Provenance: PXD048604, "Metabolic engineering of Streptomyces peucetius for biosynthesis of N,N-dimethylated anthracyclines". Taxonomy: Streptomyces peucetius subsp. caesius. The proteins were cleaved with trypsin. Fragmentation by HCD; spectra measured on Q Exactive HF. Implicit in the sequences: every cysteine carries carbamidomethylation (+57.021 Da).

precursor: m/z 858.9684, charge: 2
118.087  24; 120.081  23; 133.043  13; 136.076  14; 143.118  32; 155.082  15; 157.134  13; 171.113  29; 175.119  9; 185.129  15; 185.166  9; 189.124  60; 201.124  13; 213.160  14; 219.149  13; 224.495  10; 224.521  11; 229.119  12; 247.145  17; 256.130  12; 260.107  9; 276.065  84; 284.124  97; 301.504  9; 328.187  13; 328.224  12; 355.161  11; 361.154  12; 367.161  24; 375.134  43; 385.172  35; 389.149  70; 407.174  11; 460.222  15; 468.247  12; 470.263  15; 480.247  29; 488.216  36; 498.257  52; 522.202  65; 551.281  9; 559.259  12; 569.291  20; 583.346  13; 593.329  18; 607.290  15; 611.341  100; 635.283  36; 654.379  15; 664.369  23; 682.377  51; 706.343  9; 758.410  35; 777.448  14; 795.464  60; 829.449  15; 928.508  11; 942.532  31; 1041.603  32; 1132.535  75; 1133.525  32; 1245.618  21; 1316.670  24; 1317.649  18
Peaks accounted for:
| m/z | ion |
|---|---|
| 118.087 | y1 |
| 189.124 | y2 |
| 185.129 | b2 |
| 468.247 | b5 |
| 569.291 | b6 |
| 682.377 | b7 |
| 795.464 | b8 |
| 942.532 | b9 |
| 1041.603 | b10 |
| 1316.670 | b12 |
| 171.113 | y2-H2O |
| 551.281 | b6-H2O |
| 664.369 | b7-H2O |
| 777.448 | b8-H2O |
| 157.134 | a2 |
| 284.124 | internal-PGE |
| 328.187 | internal-DLV |
| 328.224 | internal-TLI |
| 355.161 | internal-APGE |
| 375.134 | internal-VCD |
| 385.172 | internal-PGET |
| 389.149 | internal-CDL |
| 407.174 | internal-FVC |
| 488.216 | internal-VCDL |
| 498.257 | internal-PGETL |
| 522.202 | internal-FVCD |
| 611.341 | internal-PGETLI |
| 120.081 | immonium F |
| 133.043 | immonium C(cam) |
Hits:
* IAPGETLIFVCDLVAV	near certain, 99%
PTMs: only the fixed ones
Theoretical neutral mass: 1715.9168 Da
Precursor error: +3.2 ppm
Bond coverage: 10 of 15
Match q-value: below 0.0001
Order not fixed by the main ion series: I1-A2, P3-E5, C11-D12, L13-V14